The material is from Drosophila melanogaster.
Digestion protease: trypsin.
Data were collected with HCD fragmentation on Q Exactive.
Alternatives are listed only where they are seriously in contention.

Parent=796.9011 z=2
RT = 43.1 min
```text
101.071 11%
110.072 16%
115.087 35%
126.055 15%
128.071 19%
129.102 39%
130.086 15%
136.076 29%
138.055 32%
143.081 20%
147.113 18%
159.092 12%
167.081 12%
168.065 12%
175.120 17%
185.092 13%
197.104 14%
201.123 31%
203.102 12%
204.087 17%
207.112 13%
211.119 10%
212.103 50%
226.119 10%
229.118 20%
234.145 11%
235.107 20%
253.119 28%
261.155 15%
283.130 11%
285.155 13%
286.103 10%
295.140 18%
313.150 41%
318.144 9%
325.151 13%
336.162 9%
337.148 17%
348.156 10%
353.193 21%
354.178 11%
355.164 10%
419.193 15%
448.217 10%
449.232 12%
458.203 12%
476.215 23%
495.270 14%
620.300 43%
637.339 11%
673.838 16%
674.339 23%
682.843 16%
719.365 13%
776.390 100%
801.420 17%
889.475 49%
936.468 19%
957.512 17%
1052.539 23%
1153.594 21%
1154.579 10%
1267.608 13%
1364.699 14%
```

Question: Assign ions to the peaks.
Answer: {"147.11": "y1 +K", "261.16": "y2 +N", "449.23": "y4 +ST", "620.30": "y6 +GN", "719.37": "y7 +V", "776.39": "y8 +G", "889.48": "y9 +I", "1052.54": "y10 +Y", "1153.59": "y11 +T", "1267.61": "y12 +N", "1364.70": "y13 +P", "682.84": "y13++", "229.12": "b2 +VE", "129.10": "y1-H2O", "130.09": "y1-NH3", "673.84": "y13-H2O++", "674.34": "y13-NH3++", "201.12": "a2", "295.14": "int PNT-H2O", "313.15": "int PNT", "476.22": "int PNTY", "136.08": "imm. Y"}

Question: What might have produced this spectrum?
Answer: VEPNTYIGVGNSTNK
P(correct): 0.99
Alternative assignments: -

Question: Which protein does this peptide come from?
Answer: Dosage compensation regulator mle (mle, P24785), residues 39 to 53.

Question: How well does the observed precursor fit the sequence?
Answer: The theoretical m/z is 796.8994, which gives an error of +2.2 ppm.

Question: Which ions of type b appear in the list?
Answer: b2.

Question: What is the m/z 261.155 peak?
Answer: Peak m/z 261.155 -> y2: the last 2 residues (NK), charge 1+.